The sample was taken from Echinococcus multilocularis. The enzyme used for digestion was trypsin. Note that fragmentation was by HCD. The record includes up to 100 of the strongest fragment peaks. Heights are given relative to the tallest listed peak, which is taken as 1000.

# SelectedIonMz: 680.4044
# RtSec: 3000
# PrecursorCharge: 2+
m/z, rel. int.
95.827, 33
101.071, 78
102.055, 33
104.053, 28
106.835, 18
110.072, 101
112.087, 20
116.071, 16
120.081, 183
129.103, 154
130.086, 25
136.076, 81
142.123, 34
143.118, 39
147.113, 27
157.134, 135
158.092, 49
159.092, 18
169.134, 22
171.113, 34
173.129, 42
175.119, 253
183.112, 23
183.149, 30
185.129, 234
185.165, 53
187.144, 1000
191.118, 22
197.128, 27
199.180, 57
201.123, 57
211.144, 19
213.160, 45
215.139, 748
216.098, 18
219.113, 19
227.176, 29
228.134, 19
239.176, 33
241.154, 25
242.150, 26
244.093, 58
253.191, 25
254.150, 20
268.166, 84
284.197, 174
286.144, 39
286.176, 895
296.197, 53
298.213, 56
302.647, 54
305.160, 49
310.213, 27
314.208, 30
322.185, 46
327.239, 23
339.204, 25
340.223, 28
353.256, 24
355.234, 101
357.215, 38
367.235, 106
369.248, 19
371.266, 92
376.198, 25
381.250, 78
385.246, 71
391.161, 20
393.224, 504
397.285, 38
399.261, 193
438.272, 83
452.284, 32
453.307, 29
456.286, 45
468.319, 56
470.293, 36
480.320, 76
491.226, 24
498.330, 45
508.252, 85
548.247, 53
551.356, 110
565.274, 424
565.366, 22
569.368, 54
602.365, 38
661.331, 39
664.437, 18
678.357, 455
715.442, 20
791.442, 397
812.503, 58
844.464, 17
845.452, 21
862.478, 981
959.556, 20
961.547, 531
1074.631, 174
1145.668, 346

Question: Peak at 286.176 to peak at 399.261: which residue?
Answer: gap=113.085; residue=leucine or isoleucine (L/I); residue mass=113.084

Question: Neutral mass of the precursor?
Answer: A neutral mass of 1358.794 Da follows from (m/z − 1.00728) × 2.

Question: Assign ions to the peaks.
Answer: 175.119 -> y(1) +R, 322.185 -> y(2) +F, 393.224 -> y(3) +A, 508.252 -> y(4) +D, 565.274 -> y(5) +G, 678.357 -> y(6) +I, 791.442 -> y(7) +I, 862.478 -> y(8) +A, 961.547 -> y(9) +V, 1074.631 -> y(10) +L, 1145.668 -> y(11) +A, 215.139 -> b(2) +TI, 286.176 -> b(3) +A, 399.261 -> b(4) +L, 498.330 -> b(5) +V, 569.368 -> b(6) +A, 158.092 -> y(1)-NH3, 305.160 -> y(2)-NH3, 376.198 -> y(3)-NH3, 491.226 -> y(4)-NH3, 548.247 -> y(5)-NH3, 661.331 -> y(6)-NH3, 844.464 -> y(8)-H2O, 845.452 -> y(8)-NH3, 197.128 -> b(2)-H2O, 268.166 -> b(3)-H2O, 381.250 -> b(4)-H2O, 480.320 -> b(5)-H2O, 551.356 -> b(6)-H2O, 664.437 -> b(7)-H2O, 187.144 -> a(2), 371.266 -> a(4), 143.118 -> internal VA-CO, 157.134 -> internal IA-CO, 171.113 -> internal VA, 185.129 -> internal IA, 185.165 -> internal LV-CO, 191.118 -> internal AF-CO, 199.180 -> internal II-CO, 213.160 -> internal LV, 219.113 -> internal AF, 227.176 -> internal II, 244.093 -> internal GDA, 284.197 -> internal ALV, 298.213 -> internal IAL, 355.234 -> internal ALVA, 391.161 -> internal GDAF, 112.087 -> immonium R-NH3, 120.081 -> immonium F

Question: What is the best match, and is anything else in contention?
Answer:
  TIALVAIIGDAFR [99%]

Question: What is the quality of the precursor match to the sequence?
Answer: Theoretical m/z = 680.4034, thus error = +1.5 ppm.

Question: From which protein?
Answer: Asparagine--tRNA ligase, cytoplasmic (EmuJ_000348300, A0A068Y2U0), residues 257 to 269; it is shared, with other genes numbering 2.

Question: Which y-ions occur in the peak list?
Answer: y1, y2, y3, y4, y5, y6, y7, y8, y9, y10 and y11.

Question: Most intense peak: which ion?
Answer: It is a(2) at m/z 187.144: the first 2 residues (TI), charge 1+, minus CO.